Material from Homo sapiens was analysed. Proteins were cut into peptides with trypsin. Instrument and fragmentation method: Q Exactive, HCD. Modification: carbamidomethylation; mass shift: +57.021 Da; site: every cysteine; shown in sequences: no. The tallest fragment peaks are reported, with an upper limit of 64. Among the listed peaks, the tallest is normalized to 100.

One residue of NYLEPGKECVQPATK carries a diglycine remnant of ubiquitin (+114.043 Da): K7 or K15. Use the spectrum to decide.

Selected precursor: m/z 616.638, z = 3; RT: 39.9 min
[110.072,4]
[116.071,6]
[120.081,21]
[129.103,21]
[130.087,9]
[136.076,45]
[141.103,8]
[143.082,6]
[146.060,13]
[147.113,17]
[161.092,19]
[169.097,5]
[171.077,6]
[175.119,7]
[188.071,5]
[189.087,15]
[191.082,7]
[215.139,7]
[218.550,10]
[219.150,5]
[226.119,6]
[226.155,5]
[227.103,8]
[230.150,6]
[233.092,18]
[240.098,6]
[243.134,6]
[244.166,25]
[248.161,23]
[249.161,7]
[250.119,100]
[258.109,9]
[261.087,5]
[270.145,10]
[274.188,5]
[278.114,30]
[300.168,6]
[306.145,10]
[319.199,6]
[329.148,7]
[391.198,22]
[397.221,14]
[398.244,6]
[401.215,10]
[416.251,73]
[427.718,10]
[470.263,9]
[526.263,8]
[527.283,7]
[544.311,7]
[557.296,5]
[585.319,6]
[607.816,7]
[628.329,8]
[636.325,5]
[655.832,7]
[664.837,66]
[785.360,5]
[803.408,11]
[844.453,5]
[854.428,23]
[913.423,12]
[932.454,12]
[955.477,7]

It is K7, and not K15, that fits y1 at 147.113, y2 at 248.161 and y4 at 416.251. The modification is located at K7, i.e. NYLEPGK[GG]ECVQPATK.

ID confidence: confident
Assigned peaks:
y2-NH3++ 116.07
y1-H2O 129.10
y1-NH3 130.09
immonium Y 136.08
internal PA-CO 141.10
y1 147.11
internal PA 169.10
internal LE-CO 215.14
internal QP 226.12
internal EP 227.10
y2-H2O 230.15
internal LE 243.13
y2 248.16
a2 250.12
b2-NH3 261.09
internal PAT 270.15
b2 278.11
internal GK[GG] 300.17
y3 319.20
b3 391.20
internal PGK[GG] 397.22
y4-H2O 398.24
y4 416.25
internal EPGK[GG] 526.26
y5-NH3 527.28
y5 544.31
y11-H2O++ 655.83
y11++ 664.84
internal PGK[GG]ECV 785.36
y7 803.41
y8 932.45